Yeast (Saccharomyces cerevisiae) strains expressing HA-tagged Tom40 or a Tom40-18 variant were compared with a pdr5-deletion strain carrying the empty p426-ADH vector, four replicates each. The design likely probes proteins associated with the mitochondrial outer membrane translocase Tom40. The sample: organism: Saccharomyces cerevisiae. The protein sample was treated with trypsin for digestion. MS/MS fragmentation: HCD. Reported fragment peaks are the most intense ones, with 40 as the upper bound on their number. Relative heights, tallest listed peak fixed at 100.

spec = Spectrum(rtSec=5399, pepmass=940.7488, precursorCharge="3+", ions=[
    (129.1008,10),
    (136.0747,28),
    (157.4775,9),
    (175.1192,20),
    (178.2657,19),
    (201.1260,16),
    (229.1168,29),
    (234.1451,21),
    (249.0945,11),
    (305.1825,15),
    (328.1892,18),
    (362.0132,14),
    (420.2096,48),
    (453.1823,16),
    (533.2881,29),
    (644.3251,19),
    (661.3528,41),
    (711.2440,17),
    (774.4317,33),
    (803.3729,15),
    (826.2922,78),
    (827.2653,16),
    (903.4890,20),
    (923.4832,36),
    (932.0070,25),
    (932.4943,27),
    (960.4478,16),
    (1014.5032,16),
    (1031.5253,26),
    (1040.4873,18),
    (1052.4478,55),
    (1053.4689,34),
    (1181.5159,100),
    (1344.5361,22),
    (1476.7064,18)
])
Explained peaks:
* 234.1451 = y2 +SK
* 305.1825 = y3 +A
* 420.2096 = y4 +D
* 533.2881 = y5 +I
* 661.3528 = y6 +Q
* 774.4317 = y7 +I
* 903.4890 = y8 +E
* 1031.5253 = y9 +Q
* 1476.7064 = y13
* 711.2440 = b6
* 826.2922 = b7 +D
* 1052.4478 = b9 +LL
* 1181.5159 = b10 +E
* 1344.5361 = b11 +Y
* 129.1008 = y1-H2O
* 644.3251 = y6-NH3
* 1014.5032 = y9-NH3
* 249.0945 = b2-H2O
* 229.1168 = DL internal
* 136.0747 = imm. Y
Shortlist:
#1 [Acetyl]-SHEGEEDLLEYSDNEQEIQIDASK (confidence 0.99)
PTMs: acetylation on the N-terminus
Formula: C117H178N30O51
Calculated monoisotopic mass: 2819.2257 Da
Intensity explained: 68%
Bond coverage: 13 of 23
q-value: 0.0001
Measured neutral mass: 2819.225 Da